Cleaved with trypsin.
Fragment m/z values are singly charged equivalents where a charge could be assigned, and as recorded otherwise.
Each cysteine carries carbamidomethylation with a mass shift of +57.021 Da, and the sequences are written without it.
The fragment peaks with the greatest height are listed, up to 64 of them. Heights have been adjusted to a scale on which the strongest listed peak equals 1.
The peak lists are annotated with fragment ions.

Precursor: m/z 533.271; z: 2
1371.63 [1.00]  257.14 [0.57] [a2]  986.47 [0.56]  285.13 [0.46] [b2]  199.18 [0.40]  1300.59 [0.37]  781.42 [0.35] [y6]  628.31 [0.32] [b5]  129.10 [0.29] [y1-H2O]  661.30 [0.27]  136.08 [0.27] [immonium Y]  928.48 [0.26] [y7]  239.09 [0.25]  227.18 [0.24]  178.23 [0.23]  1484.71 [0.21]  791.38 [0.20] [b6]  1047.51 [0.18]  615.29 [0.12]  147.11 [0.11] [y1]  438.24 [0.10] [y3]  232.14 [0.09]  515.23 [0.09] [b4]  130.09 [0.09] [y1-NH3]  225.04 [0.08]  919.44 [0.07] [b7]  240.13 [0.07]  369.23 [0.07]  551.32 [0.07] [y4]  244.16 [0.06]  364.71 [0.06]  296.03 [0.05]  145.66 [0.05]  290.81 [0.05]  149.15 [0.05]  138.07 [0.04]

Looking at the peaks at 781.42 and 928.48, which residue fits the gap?
The spacing comes out at 147.06. That corresponds to phenylalanine (F), residue mass 147.07.

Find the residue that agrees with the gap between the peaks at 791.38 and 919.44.
A difference of 128.06 is observed; it matches glutamine (Q), residue mass 128.06.

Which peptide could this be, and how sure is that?
- HFTELYQK (high, 99%)

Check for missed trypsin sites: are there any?
No, none.